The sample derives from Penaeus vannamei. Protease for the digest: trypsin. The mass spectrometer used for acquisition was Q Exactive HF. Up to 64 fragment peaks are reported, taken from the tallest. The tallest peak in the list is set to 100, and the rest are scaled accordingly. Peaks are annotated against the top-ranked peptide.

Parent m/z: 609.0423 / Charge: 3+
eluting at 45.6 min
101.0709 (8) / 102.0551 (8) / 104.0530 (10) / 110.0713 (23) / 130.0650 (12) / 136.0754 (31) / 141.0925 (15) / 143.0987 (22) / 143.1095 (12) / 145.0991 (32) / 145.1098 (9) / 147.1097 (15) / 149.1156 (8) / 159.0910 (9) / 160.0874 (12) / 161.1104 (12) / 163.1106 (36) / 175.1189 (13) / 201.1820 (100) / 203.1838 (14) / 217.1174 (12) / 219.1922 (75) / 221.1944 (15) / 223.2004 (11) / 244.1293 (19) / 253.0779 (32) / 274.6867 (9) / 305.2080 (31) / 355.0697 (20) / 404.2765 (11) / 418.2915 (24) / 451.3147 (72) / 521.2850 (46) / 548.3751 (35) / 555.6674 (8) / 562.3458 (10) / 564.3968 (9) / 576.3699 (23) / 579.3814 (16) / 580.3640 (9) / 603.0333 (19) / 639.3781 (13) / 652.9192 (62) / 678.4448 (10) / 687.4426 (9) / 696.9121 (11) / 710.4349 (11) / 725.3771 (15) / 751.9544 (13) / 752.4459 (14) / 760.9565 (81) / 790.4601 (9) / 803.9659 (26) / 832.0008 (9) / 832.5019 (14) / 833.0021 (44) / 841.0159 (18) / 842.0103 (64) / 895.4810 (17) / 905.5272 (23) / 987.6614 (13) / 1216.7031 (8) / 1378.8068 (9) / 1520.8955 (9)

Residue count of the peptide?
It has 11 residues.

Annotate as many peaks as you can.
[(274.6867, "y2²⁺"), (451.3147, "y1"), (521.2850, "b2"), (548.3751, "y2"), (579.3814, "y8²⁺"), (603.0333, "prec-H2O³⁺"), (639.3781, "b9²⁺"), (652.9192, "y9²⁺"), (687.4426, "y3-NH3"), (710.4349, "y10²⁺"), (725.3771, "b4"), (895.4810, "b6"), (987.6614, "y6")]

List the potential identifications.
(itraq8)-TDFGLGLLRPK(itraq8) (prob. 99%)

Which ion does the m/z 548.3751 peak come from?
The annotation at m/z 548.3751 is y2, which stands for the last 2 residues (PK), charge 1+.

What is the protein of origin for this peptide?
Putative cytochrome P450 monooxygenase isoform X1 (C7M84_001892, A0A423TSG0), residues 487 to 497.

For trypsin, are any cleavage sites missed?
No missed sites.